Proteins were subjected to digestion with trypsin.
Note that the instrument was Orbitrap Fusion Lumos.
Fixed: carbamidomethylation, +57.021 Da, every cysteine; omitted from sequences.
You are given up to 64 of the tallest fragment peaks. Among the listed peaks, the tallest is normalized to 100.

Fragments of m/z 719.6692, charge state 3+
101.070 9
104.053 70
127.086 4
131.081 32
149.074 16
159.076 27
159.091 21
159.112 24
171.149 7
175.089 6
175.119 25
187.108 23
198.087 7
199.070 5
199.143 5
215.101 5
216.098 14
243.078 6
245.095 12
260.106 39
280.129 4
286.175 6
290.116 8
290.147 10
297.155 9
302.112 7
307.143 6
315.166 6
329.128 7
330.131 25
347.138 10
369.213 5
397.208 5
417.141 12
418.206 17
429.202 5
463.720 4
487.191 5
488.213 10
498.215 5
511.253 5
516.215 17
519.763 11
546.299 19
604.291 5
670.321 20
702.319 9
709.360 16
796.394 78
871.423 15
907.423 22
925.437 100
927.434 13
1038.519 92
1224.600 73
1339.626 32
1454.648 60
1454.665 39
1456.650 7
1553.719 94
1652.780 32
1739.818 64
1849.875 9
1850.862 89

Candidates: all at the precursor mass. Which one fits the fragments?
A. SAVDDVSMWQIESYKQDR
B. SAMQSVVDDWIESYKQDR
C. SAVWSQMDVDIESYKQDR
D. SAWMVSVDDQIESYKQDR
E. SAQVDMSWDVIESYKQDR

The answer is B.

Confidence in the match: 99%
Annotated peaks: 175.119 -> y1, 290.147 -> y2, 418.206 -> y3, 546.299 -> y4, 709.360 -> y5, 796.394 -> y6, 925.437 -> y7, 1038.519 -> y8, 519.763 -> y8(2+), 1224.600 -> y9, 1339.626 -> y10, 670.321 -> y10(2+), 1454.648 -> y11, 1553.719 -> y12, 1652.780 -> y13, 159.076 -> b2, 290.116 -> b3, 907.423 -> y7-18, 511.253 -> y8-17(2+), 604.291 -> y9-17(2+), 487.191 -> b5-18, 131.081 -> a2, 159.112 -> SV-28 internal, 171.149 -> VV-28 internal, 187.108 -> SV internal, 198.087 -> QS-18 internal, 199.143 -> VV internal, 215.101 -> VD internal, 216.098 -> QS internal, 260.106 -> MQ internal, 286.175 -> SVV internal, 297.155 -> QSV-18 internal, 302.112 -> DW internal, 315.166 -> QSV internal, 329.128 -> MQS-18 internal, 330.131 -> VDD internal, 347.138 -> MQS internal, 417.141 -> DDW internal, 101.070 -> immonium Q, 104.053 -> immonium M, 159.091 -> immonium W